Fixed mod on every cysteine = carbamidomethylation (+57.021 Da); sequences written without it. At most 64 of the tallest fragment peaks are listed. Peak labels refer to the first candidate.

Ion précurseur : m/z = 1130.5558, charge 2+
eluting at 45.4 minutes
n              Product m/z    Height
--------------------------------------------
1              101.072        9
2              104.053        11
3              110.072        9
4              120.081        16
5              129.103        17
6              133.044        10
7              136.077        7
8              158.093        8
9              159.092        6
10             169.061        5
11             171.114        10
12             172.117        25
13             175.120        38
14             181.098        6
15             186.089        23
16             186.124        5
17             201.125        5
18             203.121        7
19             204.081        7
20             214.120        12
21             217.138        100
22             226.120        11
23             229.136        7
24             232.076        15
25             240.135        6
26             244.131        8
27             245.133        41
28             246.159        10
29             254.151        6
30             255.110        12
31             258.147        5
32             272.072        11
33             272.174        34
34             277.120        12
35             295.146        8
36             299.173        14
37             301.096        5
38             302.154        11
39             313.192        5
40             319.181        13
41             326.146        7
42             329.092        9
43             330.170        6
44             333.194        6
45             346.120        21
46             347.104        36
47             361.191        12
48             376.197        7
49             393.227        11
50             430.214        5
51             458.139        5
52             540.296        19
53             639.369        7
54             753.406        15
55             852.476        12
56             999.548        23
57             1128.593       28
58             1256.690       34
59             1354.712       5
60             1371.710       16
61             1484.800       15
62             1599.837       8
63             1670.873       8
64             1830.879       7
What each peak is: 175.120 = y1, 246.159 = y2, 393.227 = y3, 540.296 = y4, 639.369 = y5, 753.406 = y6, 852.476 = y7, 999.548 = y8, 1128.593 = y9, 1256.690 = y10, 1371.710 = y11, 1484.800 = y12, 1599.837 = y13, 1670.873 = y14, 1830.879 = y15, 245.133 = b2, 302.154 = b3, 430.214 = b4, 158.093 = y1-NH3, 376.197 = y3-NH3, 217.138 = a2, 171.114 = internal IG, 186.089 = internal GQ, 186.124 = internal VN-CO, 204.081 = internal CA-CO, 214.120 = internal VN, 232.076 = internal CA, 240.135 = internal KE-H2O, 244.131 = internal DK, 258.147 = internal KE, 277.120 = internal EF, 295.146 = internal FF, 299.173 = internal IGQ, 346.120 = internal GQC, 347.104 = internal CAD, 361.191 = internal FVN, 101.072 = imm(Q), 104.053 = imm(M), 120.081 = imm(F), 133.044 = imm(C(cam))
Leading candidate: MIGQCADLDKEFVNVFFAR (confident, 99%)
Mods: only the fixed ones | Formula: C101H154N26O29S2 | Calculated monoisotopic mass: 2259.0816 Da | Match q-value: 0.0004 | Neutral mass: 2259.097 Da

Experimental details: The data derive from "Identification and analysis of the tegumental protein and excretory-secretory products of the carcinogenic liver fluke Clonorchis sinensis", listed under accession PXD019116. Species listed for the study: Rattus norvegicus and Clonorchis sinensis. Experimental condition: time: adult stage. Proteins were proteolysed with trypsin. Spectra were acquired on LTQ Orbitrap Elite.